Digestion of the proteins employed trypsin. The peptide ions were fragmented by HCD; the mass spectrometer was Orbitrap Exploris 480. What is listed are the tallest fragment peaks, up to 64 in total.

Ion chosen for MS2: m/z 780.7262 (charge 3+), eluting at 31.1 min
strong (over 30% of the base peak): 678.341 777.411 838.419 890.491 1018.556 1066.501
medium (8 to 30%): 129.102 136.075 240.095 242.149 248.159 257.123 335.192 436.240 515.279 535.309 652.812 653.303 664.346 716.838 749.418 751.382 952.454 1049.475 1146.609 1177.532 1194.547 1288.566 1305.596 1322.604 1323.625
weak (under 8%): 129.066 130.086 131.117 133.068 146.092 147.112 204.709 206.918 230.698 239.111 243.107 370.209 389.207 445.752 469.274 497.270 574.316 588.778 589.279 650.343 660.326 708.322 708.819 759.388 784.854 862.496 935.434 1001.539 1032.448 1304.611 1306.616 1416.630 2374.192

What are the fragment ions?
147.112 (y1 +K), 248.159 (y2 +T), 335.192 (y3 +S), 436.240 (y4 +T), 535.309 (y5 +V), 664.346 (y6 +E), 751.382 (y7 +S), 838.419 (y8 +S), 952.454 (y9 +N), 1066.501 (y10 +N), 1194.547 (y11 +Q), 1322.604 (y12 +Q), 515.279 (b5), 678.341 (b6 +Y), 777.411 (b7 +V), 389.207 (b7^2), 890.491 (b8 +L), 445.752 (b8^2), 1018.556 (b9 +Q), 1146.609 (b10 +Q), 129.102 (y1-18), 130.086 (y1-17), 935.434 (y9-17), 1049.475 (y10-17), 1177.532 (y11-17), 588.778 (y11-18^2), 589.279 (y11-17^2), 1304.611 (y12-18), 1305.596 (y12-17), 652.812 (y12-18^2), 653.303 (y12-17^2), 716.838 (y13-18^2), 497.270 (b5-18), 660.326 (b6-18), 1001.539 (b9-17), 749.418 (a7), 862.496 (a8), 242.149 (int LQ), 243.107 (int QN), 257.123 (int QQ), 370.209 (int LQQ), 469.274 (int VLQQ), 136.075 (immonium Y)

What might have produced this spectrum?
KGDTLYVLQQQNNSSEVTSTK (0.99)

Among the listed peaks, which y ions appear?
y1, y2, y3, y4, y5, y6, y7, y8, y9, y10, y11 and y12.

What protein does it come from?
Elongation factor-like 1 (CELE_K10C3.5, O17944), residues 401 to 421.

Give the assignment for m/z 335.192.
m/z 335.192, ion y3, the last 3 residues (STK), charge 1+.

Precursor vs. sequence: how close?
The error is -1.6 ppm relative to the theoretical m/z of 780.7274.